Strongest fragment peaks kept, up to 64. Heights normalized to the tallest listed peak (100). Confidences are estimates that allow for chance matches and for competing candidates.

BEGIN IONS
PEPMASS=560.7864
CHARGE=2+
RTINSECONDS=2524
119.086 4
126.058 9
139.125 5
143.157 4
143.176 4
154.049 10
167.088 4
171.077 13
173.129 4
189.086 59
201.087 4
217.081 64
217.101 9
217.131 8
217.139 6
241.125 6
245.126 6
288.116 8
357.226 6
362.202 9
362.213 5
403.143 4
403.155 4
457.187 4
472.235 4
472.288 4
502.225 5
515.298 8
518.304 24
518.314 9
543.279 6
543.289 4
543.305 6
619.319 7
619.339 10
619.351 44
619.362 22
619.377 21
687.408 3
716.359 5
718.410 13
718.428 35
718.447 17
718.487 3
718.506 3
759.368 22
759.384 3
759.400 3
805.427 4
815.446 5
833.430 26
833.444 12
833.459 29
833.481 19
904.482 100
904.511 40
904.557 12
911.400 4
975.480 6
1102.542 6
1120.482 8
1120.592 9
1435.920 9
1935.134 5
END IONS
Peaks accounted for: y3+ +PFV at 362.202 | y4+ +R at 518.304 | y5+ +T at 619.351 | y6+ +V at 718.428 | y7+ +D at 833.459 | y8+ +A at 904.482 | b2+ +SE at 217.081 | b3+ +A at 288.116 | b4+ +D at 403.143 | b7+ +VTR at 759.368 | y7-H2O+ at 815.446 | a2+ at 189.086 | internal EA at 201.087 | internal PF-CO at 217.131 | internal PF at 245.126 | internal VTR at 357.226
Best hit: SEADVTRPFV
Match confidence: 0.99
Molecular formula: C49H77N13O17
Calculated monoisotopic mass: 1119.5560 Da
Bonds covered: 6 of 9
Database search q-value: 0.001
From protein: Large ribosomal subunit protein mL65 (MRPS30, Q9NP92)
Order taken from the database: S1-E2, P8-V10

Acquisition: Material from Homo sapiens was analysed. Sample conditions: strain: LCL 721.220; material: B-lymphoblast cell line; genotype: HLA-B*44:05 W147A mutant with tapasin; extract: MHC class I immunoaffinity purified peptides, acid eluted; fraction: 4. The spectra come from peptides that were not subjected to protease digestion. What were the spectra measured on? TripleTOF 5600.